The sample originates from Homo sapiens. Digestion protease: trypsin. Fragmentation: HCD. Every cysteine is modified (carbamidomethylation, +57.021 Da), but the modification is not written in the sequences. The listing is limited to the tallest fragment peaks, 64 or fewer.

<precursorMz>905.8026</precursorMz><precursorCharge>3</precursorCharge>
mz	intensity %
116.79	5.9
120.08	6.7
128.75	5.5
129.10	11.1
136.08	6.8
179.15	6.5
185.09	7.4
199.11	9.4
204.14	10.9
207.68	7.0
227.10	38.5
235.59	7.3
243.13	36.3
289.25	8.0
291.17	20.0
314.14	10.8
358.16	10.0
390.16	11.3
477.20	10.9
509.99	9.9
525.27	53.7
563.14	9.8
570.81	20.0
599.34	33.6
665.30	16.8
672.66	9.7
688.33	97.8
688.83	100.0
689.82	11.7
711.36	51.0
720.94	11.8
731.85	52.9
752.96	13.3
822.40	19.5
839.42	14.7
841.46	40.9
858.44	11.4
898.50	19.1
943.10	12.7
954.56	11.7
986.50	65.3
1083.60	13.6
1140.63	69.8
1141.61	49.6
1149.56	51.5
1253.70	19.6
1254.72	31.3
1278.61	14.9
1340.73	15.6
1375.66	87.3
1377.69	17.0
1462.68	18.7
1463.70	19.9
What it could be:
1) LEDKILELEGISPEYFQSVSFSGK | confident, 99%
Chemical formula: C124H191N27O41 | Precursor error: +6.2 ppm | Intensity explained: 81% | Cleavages seen: 17 of 23
Annotation:
  204.14 y2
  291.17 y3
  525.27 y5
  711.36 y7
  839.42 y8
  986.50 y9
  1149.56 y10
  1278.61 y11
  1375.66 y12
  688.33 y12++
  1462.68 y13
  731.85 y13++
  243.13 b2
  358.16 b3
  599.34 b5
  841.46 b7
  954.56 b8
  1083.60 b9
  1140.63 b10
  570.81 b10++
  1253.70 b11
  1340.73 b12
  129.10 y1-H2O
  822.40 y8-NH3
  185.09 internal SP
  199.11 internal PE-CO
  227.10 internal PE
  314.14 internal SPE
  390.16 internal PEY
  477.20 internal SPEY
  665.30 internal PEYFQ
  120.08 Imm-F
  136.08 Imm-Y
  688.83 y12++ isotope
  1463.70 y13 isotope